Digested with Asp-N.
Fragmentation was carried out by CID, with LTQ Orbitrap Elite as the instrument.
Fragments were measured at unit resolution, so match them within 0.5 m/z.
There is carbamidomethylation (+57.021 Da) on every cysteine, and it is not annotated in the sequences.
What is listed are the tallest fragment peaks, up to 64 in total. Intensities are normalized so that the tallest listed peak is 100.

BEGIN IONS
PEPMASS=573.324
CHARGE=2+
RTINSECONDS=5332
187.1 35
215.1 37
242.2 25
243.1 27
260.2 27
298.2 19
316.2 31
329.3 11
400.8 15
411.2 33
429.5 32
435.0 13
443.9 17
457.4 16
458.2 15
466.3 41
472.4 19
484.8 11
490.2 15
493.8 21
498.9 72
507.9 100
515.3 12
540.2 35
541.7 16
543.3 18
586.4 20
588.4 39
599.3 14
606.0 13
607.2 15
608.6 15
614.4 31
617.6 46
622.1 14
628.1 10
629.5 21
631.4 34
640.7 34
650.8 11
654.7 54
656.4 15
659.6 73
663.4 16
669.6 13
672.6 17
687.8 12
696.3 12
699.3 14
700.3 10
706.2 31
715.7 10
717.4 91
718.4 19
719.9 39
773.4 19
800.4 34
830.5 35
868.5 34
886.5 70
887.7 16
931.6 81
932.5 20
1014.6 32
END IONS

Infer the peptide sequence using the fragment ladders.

The precursor ion at m/z 573.324 carries charge 2+, so its neutral mass is 1144.633 Da.

Beginning at water plus a proton (19.018), read the y ions from the C-terminus:
y2 260.2: +241.2 = a gap, perhaps K/Q + L/I
y ion 588.4: +328.2 = a gap, not read here
y ion 717.4: +129.0 = E
y ion 830.5: +113.1 = L/I
y ion 931.6: +101.1 = T
Subtract the last y ion from the whole peptide (MH+): 214.0 = a gap, perhaps D + V, or L/I + T

We read the b series from the N-terminus, starting from a proton (1.007):
b2 215.1: +214.1 = a gap, perhaps D + V, or L/I + T
b3 316.2: +101.1 = T
b ion 773.4: +457.2 = a gap, not read here
b ion 886.5: +113.1 = L/I
b ion 1014.6: +128.1 = K/Q
From the final b ion to the full peptide (MH+, water subtracted): 113.0 = L/I

The complement of y 588.4 lies 215.2 from b 773.4: a gap, perhaps K/Q + S, or N + T

From these steps alone: (214.1 Da)TLE(215.2 Da)L(K/Q)L. Each L may be isoleucine.

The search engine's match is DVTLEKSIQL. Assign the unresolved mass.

214.1: DV, 214.095 by calculation
215.2: KS, 215.127 by calculation
Total: 1144.634 Da calculated, 1144.633 Da from the precursor.

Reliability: very high
Fragment ions:
ion	m/z
b9++	507.9
y6	717.4
y8	931.6
b8	886.5
y8++	466.3
y5	588.4
b2	215.1
b5-H2O	540.2
y7	830.5
a2	187.1
b8-H2O	868.5
b4-H2O	411.2
b9	1014.6
b3	316.2
y2	260.2
y2-H2O	242.2
y8 iso1	932.5
b3-H2O	298.2
y6 iso1	718.4
b7	773.4
b8 iso1	887.7